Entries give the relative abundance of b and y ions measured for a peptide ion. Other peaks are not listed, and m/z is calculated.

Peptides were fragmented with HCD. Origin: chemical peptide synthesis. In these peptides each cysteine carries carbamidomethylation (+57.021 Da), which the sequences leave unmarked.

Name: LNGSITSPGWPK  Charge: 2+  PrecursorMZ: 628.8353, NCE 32
147.1128	13	y1
228.1343	42	b2
244.1656	94	y2
285.1557	18	b3
372.1878	11	b4
430.2449	9	y3
487.2664	5	y4
584.3191	85	y5
671.3511	46	y6
772.3988	100	y7
885.4828	39	y8
972.5149	20	y9
1013.5051	2	b10
1029.5364	73	y10
1143.5793	14	y11

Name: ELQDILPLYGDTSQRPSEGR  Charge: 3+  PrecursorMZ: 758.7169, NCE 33
175.1190	2	y1
232.1404	8	y2
243.1339	4	b2
371.1925	2	b3
415.2174	1	y7^2+
458.7334	1	y8^2+
486.2195	7	b4
509.2572	15	y9^2+
545.2678	6	y5
566.7707	1	y10^2+
595.2814	4	y11^2+
599.3035	4	b5
676.8131	7	y12^2+
701.3689	1	y6
712.3876	1	b6
733.3552	5	y13^2+
781.8815	100	y14^2+
829.4275	3	y7
838.4235	39	y15^2+
894.9656	12	y16^2+
916.4595	1	y8
952.4791	16	y17^2+
957.4838	1	b17^2+
1016.5084	5	y18^2+
1017.5072	6	y9
1189.5557	1	y11
1445.7158	1	b13

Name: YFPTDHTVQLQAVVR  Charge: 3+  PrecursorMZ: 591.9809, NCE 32
175.1190	11	y1
274.1874	5	y2
311.1390	15	b2
373.2558	6	y3
444.2929	22	y4
572.3515	1	y5
633.3517	11	y11^2+
683.8755	10	y12^2+
685.4355	1	y6
732.4019	100	y13^2+
805.9361	4	y14^2+
1265.6960	2	y11
1366.7438	1	y12